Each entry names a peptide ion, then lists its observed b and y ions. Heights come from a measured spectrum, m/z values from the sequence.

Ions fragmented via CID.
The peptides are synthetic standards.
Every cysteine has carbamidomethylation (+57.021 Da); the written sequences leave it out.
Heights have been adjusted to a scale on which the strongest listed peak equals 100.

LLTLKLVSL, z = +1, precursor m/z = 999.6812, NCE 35
	{328.223, 2} [b3]
	{441.307, 4} [b4]
	{559.381, 5} [y5]
	{569.402, 9} [b5]
	{672.465, 2} [y6]
	{682.486, 36} [b6]
	{773.513, 3} [y7]
	{781.555, 100} [b7]
	{868.587, 45} [b8]
	{886.597, 5} [y8]

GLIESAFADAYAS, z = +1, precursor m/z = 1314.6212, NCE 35
	{571.309, 2} [b6]
	{718.377, 5} [b7]
	{744.320, 4} [y7]
	{789.414, 9} [b8]
	{815.357, 2} [y8]
	{902.389, 4} [y9]
	{904.441, 14} [b9]
	{975.478, 37} [b10]
	{1031.432, 3} [y10]
	{1138.542, 100} [b11]
	{1144.516, 1} [y11]
	{1209.579, 99} [b12]

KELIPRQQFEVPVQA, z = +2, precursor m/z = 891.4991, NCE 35
	{258.145, 2} [b2]
	{371.229, 2} [b3]
	{414.235, 26} [y4]
	{484.313, 9} [b4]
	{497.296, 3} [b8^2]
	{513.303, 6} [y5]
	{581.366, 1} [b5]
	{601.320, 1} [y10^2]
	{635.351, 3} [b10^2]
	{642.346, 1} [y6]
	{649.846, 2} [y11^2]
	{684.885, 14} [b11^2]
	{706.388, 3} [y12^2]
	{733.412, 9} [b12^2]
	{737.467, 3} [b6]
	{782.946, 33} [b13^2]
	{789.414, 3} [y7]
	{827.452, 54} [y14^2]
	{846.975, 63} [b14^2]
	{865.525, 3} [b7]
	{993.584, 5} [b8]
	{1140.652, 6} [b9]
	{1269.695, 13} [b10]
	{1298.685, 32} [y11]
	{1368.763, 100} [b11]
	{1411.769, 2} [y12]
	{1524.853, 2} [y13]
	{1564.885, 5} [b13]

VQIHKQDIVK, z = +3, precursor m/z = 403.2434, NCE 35
	{147.113, 3} [y1]
	{228.134, 14} [b2]
	{246.181, 1} [y2]
	{303.690, 3} [b5^2]
	{341.218, 2} [b3]
	{359.265, 5} [y3]
	{365.727, 11} [y6^2]
	{367.719, 2} [b6^2]
	{425.233, 6} [b7^2]
	{434.256, 13} [y7^2]
	{474.292, 4} [y4]
	{478.277, 4} [b4]
	{481.775, 10} [b8^2]
	{490.798, 100} [y8^2]
	{531.309, 11} [b9^2]
	{554.827, 19} [y9^2]
	{602.351, 5} [y5]
	{606.372, 1} [b5]
	{730.446, 5} [y6]

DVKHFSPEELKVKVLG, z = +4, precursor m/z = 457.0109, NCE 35
	{189.123, 7} [y2]
	{215.103, 10} [b2]
	{238.790, 2} [b6^3]
	{240.632, 7} [b4^2]
	{314.166, 5} [b5^2]
	{322.229, 7} [y6^2]
	{343.198, 7} [b3]
	{357.170, 2} [b9^3]
	{357.682, 19} [b6^2]
	{371.229, 17} [y10^3]
	{378.771, 90} [y7^2]
	{394.865, 5} [b10^3]
	{400.240, 7} [y11^3]
	{406.208, 10} [b7^2]
	{416.287, 17} [y4]
	{437.563, 7} [b11^3]
	{443.292, 29} [y8^2]
	{470.730, 10} [b8^2]
	{480.257, 10} [b4]
	{494.949, 33} [y13^3]
	{507.813, 7} [y9^2]
	{513.284, 10} [b13^3]
	{515.355, 31} [y5]
	{535.251, 45} [b9^2]
	{537.647, 29} [y14^3]
	{546.307, 14} [b14^3]
	{556.340, 100} [y10^2]
	{570.670, 14} [y15^3]
	{584.001, 10} [b15^3]
	{591.793, 12} [b10^2]
	{599.856, 29} [y11^2]
	{627.325, 7} [b5]
	{643.450, 7} [y6]
	{655.841, 2} [b11^2]
	{673.390, 19} [y12^2]
	{714.357, 10} [b6]
	{741.919, 19} [y13^2]
	{756.534, 2} [y7]
	{855.501, 5} [y15^2]

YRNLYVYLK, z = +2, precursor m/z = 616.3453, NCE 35
	{260.197, 19} [y2]
	{261.668, 4} [y4^2]
	{320.172, 4} [b2]
	{355.685, 2} [b5^2]
	{405.219, 5} [b6^2]
	{423.260, 37} [y3]
	{434.215, 3} [b3]
	{456.763, 2} [y7^2]
	{486.751, 9} [b7^2]
	{522.329, 12} [y4]
	{534.814, 5} [y8^2]
	{543.293, 3} [b8^2]
	{547.299, 6} [b4]
	{685.392, 5} [y5]
	{710.362, 23} [b5]
	{798.476, 4} [y6]
	{809.430, 86} [b6]
	{912.519, 12} [y7]
	{972.494, 100} [b7]
	{1068.620, 1} [y8]
	{1085.578, 88} [b8]

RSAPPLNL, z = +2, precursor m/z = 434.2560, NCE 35
	{132.102, 6} [y1]
	{206.619, 2} [b4^2]
	{244.140, 3} [b2]
	{246.145, 43} [y2]
	{255.145, 28} [b5^2]
	{311.687, 35} [b6^2]
	{315.178, 24} [b3]
	{368.709, 100} [b7^2]
	{412.230, 17} [b4]
	{456.282, 4} [y4]
	{553.334, 17} [y5]
	{622.367, 86} [b6]
	{624.372, 2} [y6]
	{736.410, 45} [b7]

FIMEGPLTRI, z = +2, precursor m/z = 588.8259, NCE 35
	{261.160, 42} [b2]
	{288.203, 8} [y2]
	{389.251, 10} [y3]
	{392.200, 10} [b3]
	{393.229, 3} [y7^2]
	{458.750, 53} [y8^2]
	{502.335, 2} [y4]
	{515.292, 5} [y9^2]
	{521.243, 30} [b4]
	{523.279, 66} [b9^2]
	{578.264, 13} [b5]
	{599.388, 41} [y5]
	{656.409, 73} [y6]
	{785.452, 46} [y7]
	{788.401, 6} [b7]
	{889.449, 5} [b8]
	{916.492, 100} [y8]
	{1045.550, 1} [b9]

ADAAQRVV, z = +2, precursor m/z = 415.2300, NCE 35
	{187.071, 27} [b2]
	{217.155, 8} [y2]
	{251.161, 2} [y4^2]
	{258.108, 29} [b3]
	{286.679, 2} [y5^2]
	{307.156, 7} [b6^2]
	{322.198, 35} [y6^2]
	{329.146, 29} [b4]
	{356.690, 90} [b7^2]
	{373.256, 38} [y3]
	{379.711, 7} [y7^2]
	{457.204, 13} [b5]
	{501.314, 100} [y4]
	{572.352, 44} [y5]
	{613.305, 20} [b6]
	{643.389, 50} [y6]
	{712.374, 41} [b7]
	{758.416, 2} [y7]

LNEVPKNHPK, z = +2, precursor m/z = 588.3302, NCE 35
	{228.134, 17} [b2]
	{244.166, 21} [y2]
	{312.185, 4} [y5^2]
	{341.200, 4} [b6^2]
	{357.177, 40} [b3]
	{410.245, 6} [y7^2]
	{456.245, 19} [b4]
	{466.751, 9} [b8^2]
	{474.767, 13} [y8^2]
	{495.267, 9} [y4]
	{515.277, 9} [b9^2]
	{531.788, 11} [y9^2]
	{553.298, 4} [b5]
	{720.415, 100} [y6]
	{819.484, 15} [y7]
	{932.495, 43} [b8]
	{948.526, 9} [y8]
	{1029.548, 2} [b9]